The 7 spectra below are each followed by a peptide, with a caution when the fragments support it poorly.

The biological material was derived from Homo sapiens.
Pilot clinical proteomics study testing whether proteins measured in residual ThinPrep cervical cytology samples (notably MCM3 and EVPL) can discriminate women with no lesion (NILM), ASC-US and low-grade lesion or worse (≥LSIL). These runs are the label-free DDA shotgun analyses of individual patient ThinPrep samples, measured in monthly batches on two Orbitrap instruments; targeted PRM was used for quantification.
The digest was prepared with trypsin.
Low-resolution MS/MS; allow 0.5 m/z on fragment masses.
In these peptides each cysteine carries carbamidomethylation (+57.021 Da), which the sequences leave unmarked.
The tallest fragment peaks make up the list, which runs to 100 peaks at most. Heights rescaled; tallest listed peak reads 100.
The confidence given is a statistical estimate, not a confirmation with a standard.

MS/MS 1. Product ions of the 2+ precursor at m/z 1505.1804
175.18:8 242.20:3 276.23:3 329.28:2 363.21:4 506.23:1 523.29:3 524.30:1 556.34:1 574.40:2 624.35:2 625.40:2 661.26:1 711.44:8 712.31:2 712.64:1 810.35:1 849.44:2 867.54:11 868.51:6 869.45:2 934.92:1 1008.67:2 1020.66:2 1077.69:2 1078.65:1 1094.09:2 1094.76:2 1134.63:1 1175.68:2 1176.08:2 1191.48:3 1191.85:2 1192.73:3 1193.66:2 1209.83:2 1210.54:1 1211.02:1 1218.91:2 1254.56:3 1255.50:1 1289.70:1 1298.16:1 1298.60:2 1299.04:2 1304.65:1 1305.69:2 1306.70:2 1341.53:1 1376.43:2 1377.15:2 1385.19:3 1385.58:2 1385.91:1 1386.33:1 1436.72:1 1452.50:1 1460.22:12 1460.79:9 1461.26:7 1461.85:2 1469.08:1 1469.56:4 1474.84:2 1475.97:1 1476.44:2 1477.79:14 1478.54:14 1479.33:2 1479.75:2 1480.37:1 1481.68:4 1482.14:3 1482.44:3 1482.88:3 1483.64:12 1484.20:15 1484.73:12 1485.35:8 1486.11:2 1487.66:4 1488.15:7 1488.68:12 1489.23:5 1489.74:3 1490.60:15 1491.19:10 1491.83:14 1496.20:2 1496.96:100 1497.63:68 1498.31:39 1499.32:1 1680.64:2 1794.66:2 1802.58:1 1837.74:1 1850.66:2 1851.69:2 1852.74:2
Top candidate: LQSSSASYGGGFGGGSCQLGGGR(me)GVSTCSTR [0.85]
Theoretical neutral mass: 3008.3465 Da
Protein match: Keratin, type I cytoskeletal 13 (KRT13, P13646)
Organism: Homo sapiens
Precursor neutral mass: 3008.346 Da
Stretches of unproven order: L1-Q2, S3-A6, S7-R23, G24-V25
Annotation:
175.18 y1
242.20 b2
276.23 y2
363.21 y3
523.29 y4
624.35 y5
711.44 y6
712.31 y6 isotope
867.54 y8
868.51 y8 isotope
1218.91 y25²⁺

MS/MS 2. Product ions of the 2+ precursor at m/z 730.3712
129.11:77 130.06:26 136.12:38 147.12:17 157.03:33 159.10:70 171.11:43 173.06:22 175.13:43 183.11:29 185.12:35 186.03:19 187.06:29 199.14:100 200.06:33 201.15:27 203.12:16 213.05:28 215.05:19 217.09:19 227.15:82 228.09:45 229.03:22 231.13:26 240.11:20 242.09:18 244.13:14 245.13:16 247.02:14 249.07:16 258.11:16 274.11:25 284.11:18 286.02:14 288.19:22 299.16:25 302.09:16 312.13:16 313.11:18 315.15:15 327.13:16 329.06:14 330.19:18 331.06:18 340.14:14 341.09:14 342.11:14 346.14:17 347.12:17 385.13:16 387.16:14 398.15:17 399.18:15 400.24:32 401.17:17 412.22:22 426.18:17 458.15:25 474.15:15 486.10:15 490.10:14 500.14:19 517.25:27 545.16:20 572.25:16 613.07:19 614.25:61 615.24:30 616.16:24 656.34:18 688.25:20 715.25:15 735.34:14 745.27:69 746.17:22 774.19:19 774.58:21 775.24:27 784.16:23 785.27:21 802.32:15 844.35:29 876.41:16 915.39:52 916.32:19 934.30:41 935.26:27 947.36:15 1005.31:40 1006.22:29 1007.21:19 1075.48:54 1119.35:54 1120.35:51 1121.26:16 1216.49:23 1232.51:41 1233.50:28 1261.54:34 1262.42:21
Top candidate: VVWCAVGE(me)QELR [0.80] / VVWCAVGEQE(me)LR [0.10]
Protein match: Lactotransferrin (LTF, P02788)
Organism: Homo sapiens
Precursor neutral mass: 1458.728 Da
Annotation for the leading candidate:
157.03 y1-H2O
159.10 imm(W)
171.11 a2
175.13 y1
199.14 b2
288.19 y2
385.13 b3
517.25 a4
545.16 b4 or y4
688.25 y5
715.25 b6
745.27 y6
746.17 y6 isotope
844.35 y7
915.39 y8 or b8
1075.48 y9
1261.54 y10
1262.42 y10 isotope

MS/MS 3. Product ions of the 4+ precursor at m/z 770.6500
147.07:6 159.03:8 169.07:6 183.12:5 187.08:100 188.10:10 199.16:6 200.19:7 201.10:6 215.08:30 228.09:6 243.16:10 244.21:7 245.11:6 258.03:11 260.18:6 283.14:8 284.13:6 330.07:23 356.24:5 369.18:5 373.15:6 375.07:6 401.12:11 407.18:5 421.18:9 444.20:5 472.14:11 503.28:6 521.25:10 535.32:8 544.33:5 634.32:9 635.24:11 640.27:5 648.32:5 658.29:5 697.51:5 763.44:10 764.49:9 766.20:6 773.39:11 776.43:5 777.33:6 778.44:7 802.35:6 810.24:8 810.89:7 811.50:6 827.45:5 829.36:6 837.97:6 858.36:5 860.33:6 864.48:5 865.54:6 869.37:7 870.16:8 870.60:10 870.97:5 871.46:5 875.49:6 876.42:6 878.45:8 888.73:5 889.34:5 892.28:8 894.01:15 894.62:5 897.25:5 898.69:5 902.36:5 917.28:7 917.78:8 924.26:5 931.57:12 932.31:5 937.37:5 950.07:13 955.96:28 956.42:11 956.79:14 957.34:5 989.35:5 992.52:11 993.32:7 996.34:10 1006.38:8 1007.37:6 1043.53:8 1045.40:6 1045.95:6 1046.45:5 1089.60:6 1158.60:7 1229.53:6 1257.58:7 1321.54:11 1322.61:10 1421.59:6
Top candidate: no peptide assigned
Precursor neutral mass: 3078.571 Da

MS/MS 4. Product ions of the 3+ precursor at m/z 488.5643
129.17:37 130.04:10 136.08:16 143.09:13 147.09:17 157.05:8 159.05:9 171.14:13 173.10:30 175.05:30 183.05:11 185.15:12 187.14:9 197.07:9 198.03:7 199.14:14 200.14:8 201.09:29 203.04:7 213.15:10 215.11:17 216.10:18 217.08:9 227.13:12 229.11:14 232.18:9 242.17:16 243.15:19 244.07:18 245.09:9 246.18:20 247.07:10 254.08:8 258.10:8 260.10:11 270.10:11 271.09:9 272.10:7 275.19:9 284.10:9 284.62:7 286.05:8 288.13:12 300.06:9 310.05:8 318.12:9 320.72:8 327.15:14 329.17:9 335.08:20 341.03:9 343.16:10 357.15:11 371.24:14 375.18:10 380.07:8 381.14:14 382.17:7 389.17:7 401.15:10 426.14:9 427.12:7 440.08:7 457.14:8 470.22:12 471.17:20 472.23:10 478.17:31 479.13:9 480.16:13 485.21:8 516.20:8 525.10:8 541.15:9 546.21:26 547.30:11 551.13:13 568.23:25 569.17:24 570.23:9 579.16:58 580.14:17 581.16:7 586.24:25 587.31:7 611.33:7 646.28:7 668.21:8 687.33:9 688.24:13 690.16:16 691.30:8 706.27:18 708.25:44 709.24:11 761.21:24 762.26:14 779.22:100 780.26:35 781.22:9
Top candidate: AGLENTVAETE(me)CR [0.90]
Theoretical neutral mass: 1462.6722 Da
Protein match: Keratin, type I cytoskeletal 13 (KRT13, P13646)
Organism: Homo sapiens
Precursor neutral mass: 1462.671 Da
Stretches of unproven order: A1-G2
Annotation:
129.17 b2
157.05 y1-H2O
175.05 y1
242.17 b3
284.62 b6-H2O²⁺
335.08 y2
343.16 b7²⁺ or a4
371.24 b4
478.17 y3
479.13 y3 isotope
485.21 b5
579.16 y4
580.14 y4 isotope
586.24 b6
587.31 b6 isotope
708.25 y5
709.24 y5 isotope
779.22 y6
780.26 y6 isotope

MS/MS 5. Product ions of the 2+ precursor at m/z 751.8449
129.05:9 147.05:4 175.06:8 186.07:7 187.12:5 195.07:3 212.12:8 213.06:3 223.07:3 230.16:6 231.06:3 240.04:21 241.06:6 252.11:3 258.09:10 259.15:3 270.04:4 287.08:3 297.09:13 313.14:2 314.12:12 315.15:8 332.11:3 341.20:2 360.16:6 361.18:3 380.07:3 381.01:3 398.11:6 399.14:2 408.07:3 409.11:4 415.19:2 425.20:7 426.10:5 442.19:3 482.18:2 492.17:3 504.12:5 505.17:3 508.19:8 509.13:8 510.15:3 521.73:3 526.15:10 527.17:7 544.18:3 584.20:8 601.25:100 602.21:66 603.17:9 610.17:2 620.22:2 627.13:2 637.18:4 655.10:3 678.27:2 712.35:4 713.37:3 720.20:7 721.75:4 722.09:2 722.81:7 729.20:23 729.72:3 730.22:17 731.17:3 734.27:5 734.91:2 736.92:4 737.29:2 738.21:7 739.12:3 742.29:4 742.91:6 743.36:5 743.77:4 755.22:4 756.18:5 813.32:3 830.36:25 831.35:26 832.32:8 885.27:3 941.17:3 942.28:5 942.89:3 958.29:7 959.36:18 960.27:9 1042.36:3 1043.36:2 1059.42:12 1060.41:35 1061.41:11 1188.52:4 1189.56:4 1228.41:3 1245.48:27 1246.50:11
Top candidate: EQGQTQTQ(deam)PGSGQR [0.55] / EQGQTQTQPGSGQ(deam)R [0.25] / EQGQTQ(deam)TQPGSGQR [0.15]
Protein match: Cornulin (CRNN, Q9UBG3)
Organism: Homo sapiens
Precursor neutral mass: 1501.675 Da
Annotation for the leading candidate:
175.06 y1
240.04 b2-H2O
258.09 b2
287.08 a3
297.09 b3-H2O
360.16 y3
415.19 a4
425.20 b4-H2O
504.12 y5
526.15 b5-H2O
544.18 b5
584.20 y6-NH3
601.25 y6
655.10 b6-NH3
712.35 y7-H2O
755.22 b7-H2O
756.18 b7-NH3
813.32 y8-H2O
831.35 y8
832.32 y8 isotope
885.27 b8-NH3
959.36 y9
960.27 y9 isotope
1042.36 y10-H2O
1060.41 y10
1061.41 y10 isotope
1188.52 y11
1245.48 y12
1246.50 y12 isotope

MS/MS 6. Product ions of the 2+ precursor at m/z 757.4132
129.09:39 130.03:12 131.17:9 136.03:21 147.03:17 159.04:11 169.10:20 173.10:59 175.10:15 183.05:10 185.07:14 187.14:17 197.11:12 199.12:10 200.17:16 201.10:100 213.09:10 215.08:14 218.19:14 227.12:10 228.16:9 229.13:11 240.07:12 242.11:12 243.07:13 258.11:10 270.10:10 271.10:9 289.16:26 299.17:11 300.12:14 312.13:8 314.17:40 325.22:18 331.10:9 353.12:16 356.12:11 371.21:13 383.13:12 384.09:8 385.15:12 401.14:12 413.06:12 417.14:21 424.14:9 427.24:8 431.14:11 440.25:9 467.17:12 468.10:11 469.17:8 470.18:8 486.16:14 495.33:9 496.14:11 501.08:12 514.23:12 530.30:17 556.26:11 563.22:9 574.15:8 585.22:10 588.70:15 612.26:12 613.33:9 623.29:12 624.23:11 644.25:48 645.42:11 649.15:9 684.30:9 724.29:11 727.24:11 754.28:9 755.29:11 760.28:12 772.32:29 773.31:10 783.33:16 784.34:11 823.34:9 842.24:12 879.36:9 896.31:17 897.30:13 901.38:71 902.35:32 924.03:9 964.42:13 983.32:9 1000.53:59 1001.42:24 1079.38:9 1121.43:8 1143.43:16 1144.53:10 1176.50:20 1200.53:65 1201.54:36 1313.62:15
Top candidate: SLLGE(me)VEQNLQAAK [0.90]
Theoretical neutral mass: 1512.8148 Da
Protein match: Periplakin (PPL, O60437)
Organism: Homo sapiens
Precursor neutral mass: 1512.812 Da
Stretches of unproven order: S1-L2
Annotation:
129.09 y1-H2O
147.03 y1
173.10 a2
183.05 b2-H2O
201.10 b2
218.19 y2
289.16 y3
314.17 b3
353.12 b4-H2O
371.21 b4
417.14 y4
496.14 b5-H2O
514.23 b5
530.30 y5
644.25 y6
645.42 y6 isotope
724.29 b7-H2O
755.29 y7-NH3
772.32 y7
773.31 y7 isotope
901.38 y8
902.35 y8 isotope
1000.53 y9
1001.42 y9 isotope
1143.43 y10
1144.53 y10 isotope
1200.53 y11
1201.54 y11 isotope
1313.62 y12

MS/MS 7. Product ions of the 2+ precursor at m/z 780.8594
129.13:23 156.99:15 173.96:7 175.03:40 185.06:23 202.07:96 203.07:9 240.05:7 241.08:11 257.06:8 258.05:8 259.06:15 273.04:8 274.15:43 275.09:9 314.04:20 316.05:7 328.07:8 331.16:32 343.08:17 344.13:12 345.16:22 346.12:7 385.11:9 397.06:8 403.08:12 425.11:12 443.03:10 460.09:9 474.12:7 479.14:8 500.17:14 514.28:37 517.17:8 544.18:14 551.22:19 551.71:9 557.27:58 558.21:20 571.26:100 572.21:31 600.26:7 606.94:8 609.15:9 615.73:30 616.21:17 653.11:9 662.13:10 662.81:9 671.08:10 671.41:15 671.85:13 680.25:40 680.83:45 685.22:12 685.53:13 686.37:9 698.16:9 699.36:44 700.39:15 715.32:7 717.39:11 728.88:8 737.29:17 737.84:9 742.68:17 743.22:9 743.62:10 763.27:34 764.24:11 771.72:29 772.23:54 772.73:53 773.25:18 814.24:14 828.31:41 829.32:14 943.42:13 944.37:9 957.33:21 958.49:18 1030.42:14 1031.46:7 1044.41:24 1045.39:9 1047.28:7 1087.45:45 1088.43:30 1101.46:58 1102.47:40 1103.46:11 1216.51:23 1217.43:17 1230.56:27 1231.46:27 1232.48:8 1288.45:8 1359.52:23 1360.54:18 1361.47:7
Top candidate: SNEEGSEEKGPE(me)VR [0.75] / SNEEGSEE(me)KGPEVR [0.05]
Precursor neutral mass: 1559.704 Da
Annotation for the leading candidate:
173.96 a2
175.03 y1
185.06 b2-NH3
202.07 b2
257.06 y2-NH3
274.15 y2
314.04 b3-NH3
331.16 b3
443.03 b4-NH3
460.09 b4
479.14 y8²⁺
500.17 b5-NH3
514.28 y4
517.17 b5
551.22 y10²⁺
571.26 y5
572.21 y5 isotope
606.94 y11-H2O²⁺
615.73 y11²⁺
680.25 y12²⁺
699.36 y6
700.39 y6 isotope
715.32 b7-H2O
737.29 y13²⁺
772.23 parent-H2O²⁺
828.31 y7
829.32 y7 isotope
957.33 y8
1030.42 b10-NH3
1031.46 b10-NH3 isotope
1044.41 y9
1045.39 y9 isotope
1047.28 b10
1101.46 y10
1102.47 y10 isotope
1230.56 y11
1359.52 y12
1360.54 y12 isotope